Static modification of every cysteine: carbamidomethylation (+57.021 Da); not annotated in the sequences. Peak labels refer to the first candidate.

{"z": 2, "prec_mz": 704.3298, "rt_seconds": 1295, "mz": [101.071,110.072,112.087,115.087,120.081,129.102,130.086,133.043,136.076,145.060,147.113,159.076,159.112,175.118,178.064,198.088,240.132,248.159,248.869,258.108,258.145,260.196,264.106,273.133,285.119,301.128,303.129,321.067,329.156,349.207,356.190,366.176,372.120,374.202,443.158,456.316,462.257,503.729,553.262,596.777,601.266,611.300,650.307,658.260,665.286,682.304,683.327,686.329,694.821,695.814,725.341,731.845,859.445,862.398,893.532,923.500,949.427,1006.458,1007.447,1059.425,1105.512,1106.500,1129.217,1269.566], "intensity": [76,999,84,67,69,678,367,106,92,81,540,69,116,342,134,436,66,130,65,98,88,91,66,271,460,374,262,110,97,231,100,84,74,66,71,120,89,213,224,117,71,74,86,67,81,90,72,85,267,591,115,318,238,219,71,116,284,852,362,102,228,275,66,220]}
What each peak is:
110.072 immonium H
120.081 immonium F
129.102 y1-H2O+
130.086 y1-NH3+
145.060 b2+
147.113 y1+
159.076 int(SA)
198.088 b3-H2O+
240.132 int(ASV-H2O)
248.159 y2+
258.145 int(ASV)
285.119 b4-H2O+
303.129 b4+
349.207 y3+
503.729 y9++
553.262 y10++
596.777 y11++
611.300 y5+
665.286 b8-H2O+
695.814 prec-NH3++
725.341 y6+
862.398 y7+
949.427 y8+
1006.458 y9+
1059.425 b11+
1105.512 y10+
Potential peptides:
* GSASVGSHNFDTTK (0.99)
PTMs: none; Chemical formula: C58H90N18O23; Theoretical neutral mass: 1406.6426 Da; Share of listed intensity explained: 59%; From protein: Collagen alpha-1(VI) chain (COL6A1, P12109); Residues: 836-849; Taxon: Homo sapiens; Neutral mass: 1406.645 Da; Cleavage: one end was not made by the enzyme; Order not fixed by the main ion series: G1-S2, F10-D11

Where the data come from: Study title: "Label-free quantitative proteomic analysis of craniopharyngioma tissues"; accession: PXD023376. Origin (species): Homo sapiens. Sample details: material: tumor tissue; clinical group: adamantinomatous craniopharyngioma. The digesting enzyme was trypsin. Tandem mass spectra were obtained on Q Exactive Plus by means of HCD fragmentation.